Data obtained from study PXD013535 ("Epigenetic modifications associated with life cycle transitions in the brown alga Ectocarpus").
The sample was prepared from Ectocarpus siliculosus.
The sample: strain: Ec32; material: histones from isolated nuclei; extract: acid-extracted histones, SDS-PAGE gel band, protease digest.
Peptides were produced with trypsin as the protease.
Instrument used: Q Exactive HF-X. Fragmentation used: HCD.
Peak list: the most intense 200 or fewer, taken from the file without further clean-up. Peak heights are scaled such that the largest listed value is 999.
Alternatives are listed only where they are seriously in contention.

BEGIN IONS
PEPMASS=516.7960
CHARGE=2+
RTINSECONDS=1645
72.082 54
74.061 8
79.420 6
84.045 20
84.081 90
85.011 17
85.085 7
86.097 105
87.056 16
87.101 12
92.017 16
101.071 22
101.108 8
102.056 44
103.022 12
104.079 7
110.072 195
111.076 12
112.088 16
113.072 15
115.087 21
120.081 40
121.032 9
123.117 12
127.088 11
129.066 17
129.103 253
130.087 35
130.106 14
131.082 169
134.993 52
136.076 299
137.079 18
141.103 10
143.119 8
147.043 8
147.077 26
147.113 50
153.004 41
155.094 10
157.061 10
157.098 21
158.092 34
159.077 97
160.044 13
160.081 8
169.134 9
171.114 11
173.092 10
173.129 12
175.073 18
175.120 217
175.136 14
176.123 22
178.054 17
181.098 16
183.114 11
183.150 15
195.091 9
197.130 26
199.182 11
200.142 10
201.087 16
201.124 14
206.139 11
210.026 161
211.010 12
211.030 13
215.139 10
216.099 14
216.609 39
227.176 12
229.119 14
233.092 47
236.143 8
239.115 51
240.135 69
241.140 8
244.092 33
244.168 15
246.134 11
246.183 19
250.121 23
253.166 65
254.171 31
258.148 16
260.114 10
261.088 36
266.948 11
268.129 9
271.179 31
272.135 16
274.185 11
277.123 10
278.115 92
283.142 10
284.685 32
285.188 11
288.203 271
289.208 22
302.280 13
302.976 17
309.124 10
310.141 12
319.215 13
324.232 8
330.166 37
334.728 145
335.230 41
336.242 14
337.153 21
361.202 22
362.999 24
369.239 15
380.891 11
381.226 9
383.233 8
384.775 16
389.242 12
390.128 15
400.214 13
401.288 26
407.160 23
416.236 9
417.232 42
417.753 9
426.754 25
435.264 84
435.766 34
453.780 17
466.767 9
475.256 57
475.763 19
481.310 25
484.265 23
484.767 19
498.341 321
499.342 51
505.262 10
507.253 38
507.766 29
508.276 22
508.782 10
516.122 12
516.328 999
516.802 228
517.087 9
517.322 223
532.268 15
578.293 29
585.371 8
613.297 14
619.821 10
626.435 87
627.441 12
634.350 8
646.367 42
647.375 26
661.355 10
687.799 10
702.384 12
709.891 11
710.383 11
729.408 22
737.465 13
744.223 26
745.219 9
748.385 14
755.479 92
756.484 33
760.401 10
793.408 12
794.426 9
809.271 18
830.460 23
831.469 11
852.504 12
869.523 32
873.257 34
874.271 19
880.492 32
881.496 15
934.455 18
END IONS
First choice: YNEKPLLR, probability 0.99
PTMs: none
Molecular formula: C47H77N13O13
Calculated monoisotopic mass: 1031.5764 Da
Share of listed intensity explained: 31%
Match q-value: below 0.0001
Species: Ectocarpus siliculosus
Fragment ions:
* 498.341 = y4
* 136.076 = Imm-Y
* 288.203 = y2
* 175.120 = y1
* 86.097 = Imm-L/I
* 755.479 = y6
* 278.115 = b2
* 84.081 = Imm-K-NH3
* 626.435 = y5
* 435.264 = y7++
* 499.342 = y4 M+1
* 102.056 = Imm-E
* 261.088 = b2-NH3
* 158.092 = y1-NH3
* 435.766 = y7++ M+1
* 756.484 = y6 M+1
* 869.523 = y7
* 271.179 = y2-NH3
* 401.288 = y3
* 481.310 = y4-NH3
* 426.754 = y7-NH3++
* 250.121 = a2
* 407.160 = b3
* 176.123 = y1 M+1
* 289.208 = y2 M+1
* 84.045 = Imm-E-H2O
* 137.079 = Imm-Y M+1
* 112.088 = Imm-R-NH3
* 87.056 = Imm-N
* 390.128 = b3-NH3
* 369.239 = y6-H2O++
* 737.465 = y6-H2O
* 87.101 = Imm-L/I M+1
* 627.441 = y5 M+1
* 852.504 = y7-NH3
* 268.129 = b4++
* 101.108 = Imm-K
* 85.085 = Imm-K-NH3 M+1